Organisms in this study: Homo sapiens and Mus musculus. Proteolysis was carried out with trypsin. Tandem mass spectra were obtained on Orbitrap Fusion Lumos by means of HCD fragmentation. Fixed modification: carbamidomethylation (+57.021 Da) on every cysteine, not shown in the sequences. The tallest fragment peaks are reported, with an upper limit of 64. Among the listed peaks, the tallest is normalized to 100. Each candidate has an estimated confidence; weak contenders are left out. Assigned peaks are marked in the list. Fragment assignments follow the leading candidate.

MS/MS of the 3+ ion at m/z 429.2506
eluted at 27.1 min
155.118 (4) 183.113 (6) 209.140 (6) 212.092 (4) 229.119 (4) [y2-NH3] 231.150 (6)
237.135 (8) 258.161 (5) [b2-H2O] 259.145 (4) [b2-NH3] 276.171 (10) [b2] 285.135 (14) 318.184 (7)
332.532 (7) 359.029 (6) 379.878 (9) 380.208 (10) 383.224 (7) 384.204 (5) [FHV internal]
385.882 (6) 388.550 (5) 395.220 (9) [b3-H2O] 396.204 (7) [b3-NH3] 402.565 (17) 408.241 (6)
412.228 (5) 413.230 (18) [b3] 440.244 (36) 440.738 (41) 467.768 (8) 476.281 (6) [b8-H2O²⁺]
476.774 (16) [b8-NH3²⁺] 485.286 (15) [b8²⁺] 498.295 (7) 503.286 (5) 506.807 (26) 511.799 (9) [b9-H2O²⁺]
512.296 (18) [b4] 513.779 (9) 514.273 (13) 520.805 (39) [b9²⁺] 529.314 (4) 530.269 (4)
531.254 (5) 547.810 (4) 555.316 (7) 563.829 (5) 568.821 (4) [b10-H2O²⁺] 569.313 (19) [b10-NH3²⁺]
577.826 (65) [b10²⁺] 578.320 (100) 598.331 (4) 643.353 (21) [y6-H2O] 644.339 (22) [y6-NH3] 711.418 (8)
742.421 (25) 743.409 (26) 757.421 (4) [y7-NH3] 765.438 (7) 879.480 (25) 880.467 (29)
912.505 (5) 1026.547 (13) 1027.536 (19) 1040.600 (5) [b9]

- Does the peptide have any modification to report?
  No reportable modification.

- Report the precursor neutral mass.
  1284.730 Da. Working: subtract the proton mass 1.00728 from the m/z, then multiply by 3.

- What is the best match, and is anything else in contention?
  #1 KFHVLRTSANL	confident, 99%

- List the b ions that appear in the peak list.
  b2, b3, b4, b8, b9 and b10.